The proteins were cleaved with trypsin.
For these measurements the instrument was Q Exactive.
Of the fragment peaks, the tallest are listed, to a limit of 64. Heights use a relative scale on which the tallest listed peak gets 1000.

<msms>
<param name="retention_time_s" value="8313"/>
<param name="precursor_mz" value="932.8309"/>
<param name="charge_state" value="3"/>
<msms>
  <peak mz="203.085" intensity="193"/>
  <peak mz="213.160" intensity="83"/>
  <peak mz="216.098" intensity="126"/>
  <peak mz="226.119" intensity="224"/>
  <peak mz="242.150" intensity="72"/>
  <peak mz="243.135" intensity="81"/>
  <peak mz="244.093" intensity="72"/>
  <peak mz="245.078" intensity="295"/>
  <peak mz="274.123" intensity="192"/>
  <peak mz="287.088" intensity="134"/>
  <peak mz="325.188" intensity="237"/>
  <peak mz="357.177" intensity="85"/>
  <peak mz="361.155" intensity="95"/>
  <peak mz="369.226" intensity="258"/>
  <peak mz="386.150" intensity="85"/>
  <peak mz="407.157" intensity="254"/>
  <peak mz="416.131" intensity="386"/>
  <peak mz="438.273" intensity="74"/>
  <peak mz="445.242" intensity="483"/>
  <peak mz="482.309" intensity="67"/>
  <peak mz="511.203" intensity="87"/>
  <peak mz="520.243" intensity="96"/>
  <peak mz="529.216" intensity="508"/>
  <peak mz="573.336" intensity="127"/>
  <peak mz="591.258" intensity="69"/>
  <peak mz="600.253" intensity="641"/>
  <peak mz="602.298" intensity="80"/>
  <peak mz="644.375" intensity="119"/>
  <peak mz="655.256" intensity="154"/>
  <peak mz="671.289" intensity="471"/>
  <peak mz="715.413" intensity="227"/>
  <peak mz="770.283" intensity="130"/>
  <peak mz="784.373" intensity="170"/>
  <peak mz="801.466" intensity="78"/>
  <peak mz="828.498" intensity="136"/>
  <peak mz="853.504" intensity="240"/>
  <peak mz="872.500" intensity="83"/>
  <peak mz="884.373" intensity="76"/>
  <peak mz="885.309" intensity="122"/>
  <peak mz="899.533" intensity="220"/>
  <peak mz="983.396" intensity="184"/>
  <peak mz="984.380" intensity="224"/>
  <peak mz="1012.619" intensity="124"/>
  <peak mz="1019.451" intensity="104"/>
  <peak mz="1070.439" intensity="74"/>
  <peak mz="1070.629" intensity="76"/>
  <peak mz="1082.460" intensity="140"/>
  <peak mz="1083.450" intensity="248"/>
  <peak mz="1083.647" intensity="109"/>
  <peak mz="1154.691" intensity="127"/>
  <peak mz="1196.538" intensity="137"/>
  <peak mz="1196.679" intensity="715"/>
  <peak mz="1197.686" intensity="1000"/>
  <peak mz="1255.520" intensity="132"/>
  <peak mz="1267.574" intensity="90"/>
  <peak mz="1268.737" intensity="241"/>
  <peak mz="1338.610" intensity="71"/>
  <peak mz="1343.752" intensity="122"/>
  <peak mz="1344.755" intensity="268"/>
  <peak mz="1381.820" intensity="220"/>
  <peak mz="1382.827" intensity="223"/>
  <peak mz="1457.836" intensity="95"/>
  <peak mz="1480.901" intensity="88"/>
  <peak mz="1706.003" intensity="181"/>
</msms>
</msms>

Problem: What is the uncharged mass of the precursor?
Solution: From (m/z − 1.00728) × 3 we get 2795.471 Da.

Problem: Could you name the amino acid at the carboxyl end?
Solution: The residue is lysine (K).

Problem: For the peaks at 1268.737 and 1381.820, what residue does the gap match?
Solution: Observed difference: 113.083. Matching residue: leucine or isoleucine (L/I). Residue mass: 113.084.

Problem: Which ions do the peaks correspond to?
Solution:
445.242 y4
573.336 y5
644.375 y6
715.413 y7
828.498 y8
899.533 y9
1012.619 y10
1083.647 y11
1154.691 y12
1268.737 y13
1381.820 y14
1480.901 y15
1706.003 y17
853.504 y17(2+)
203.085 b2
274.123 b3
361.155 b4
602.298 b6
325.188 internal PQV
386.150 internal C[+57.0215]PQ
438.273 internal PQVI
1382.827 y14 M+1

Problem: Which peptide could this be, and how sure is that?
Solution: MAASQLESLC[+57.0215]PQVINAALALAAKPNSK
Confidence in the match: 99%

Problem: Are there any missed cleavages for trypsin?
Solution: None.

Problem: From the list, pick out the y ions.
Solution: y4, y5, y6, y7, y8, y9, y10, y11, y12, y13, y14, y15 and y17.

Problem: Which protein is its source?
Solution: Catenin alpha-1 (A0A8C4HT73), residues 461 to 487; number of other genes with the same peptide: 9.